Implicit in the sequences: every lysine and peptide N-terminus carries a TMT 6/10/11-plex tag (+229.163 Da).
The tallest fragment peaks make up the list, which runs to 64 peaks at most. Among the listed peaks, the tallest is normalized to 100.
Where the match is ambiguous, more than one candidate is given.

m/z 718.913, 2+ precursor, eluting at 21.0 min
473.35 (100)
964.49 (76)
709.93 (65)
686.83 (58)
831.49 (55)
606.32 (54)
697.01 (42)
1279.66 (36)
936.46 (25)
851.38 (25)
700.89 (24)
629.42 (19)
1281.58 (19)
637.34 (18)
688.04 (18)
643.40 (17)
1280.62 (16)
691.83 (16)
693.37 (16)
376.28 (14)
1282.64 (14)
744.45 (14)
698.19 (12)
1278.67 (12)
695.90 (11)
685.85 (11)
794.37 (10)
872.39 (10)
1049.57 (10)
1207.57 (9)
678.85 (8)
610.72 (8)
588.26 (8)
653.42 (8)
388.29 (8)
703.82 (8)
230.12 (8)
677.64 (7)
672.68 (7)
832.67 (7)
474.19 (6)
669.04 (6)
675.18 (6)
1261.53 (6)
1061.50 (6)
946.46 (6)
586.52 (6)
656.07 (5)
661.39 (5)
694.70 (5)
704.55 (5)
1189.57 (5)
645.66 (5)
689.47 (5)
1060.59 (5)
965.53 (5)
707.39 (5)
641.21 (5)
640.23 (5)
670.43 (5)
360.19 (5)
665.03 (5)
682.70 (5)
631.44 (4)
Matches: {"GTW[Dioxidation]STGLPK": 0.90}
Elemental formula: C59[13C]8H107N13[15N]2O19 | Theoretical neutral mass: 1435.8077 Da | Bond coverage: 7 of 8 | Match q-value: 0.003 | Protein: Polyglutamine-binding protein 1 (PQBP1, O60828) | Species: Homo sapiens | Measured neutral mass: 1435.811 Da
Peaks accounted for:
a2+	360.19
y1+	376.28
b2+	388.29
y2+	473.35
y2+ iso1	474.19
y3+	586.52
b3-H2O+	588.26
b3+	606.32
y4+	643.40
b4+	693.37
parent-H2O++	709.93
y5+	744.45
b5+	794.37
y6+	831.49
y6+ iso1	832.67
b6+	851.38
a7+	936.46
b7-H2O+	946.46
b7+	964.49
b7+ iso1	965.53
y7+	1049.57
b8+	1061.50

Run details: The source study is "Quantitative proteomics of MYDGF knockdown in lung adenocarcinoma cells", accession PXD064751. The sample analysed here came from Homo sapiens. Protease for the digest: trypsin. The instrument in this experiment was Orbitrap Fusion Lumos; ions were fragmented by CID. Fragment tolerance: 0.5 m/z.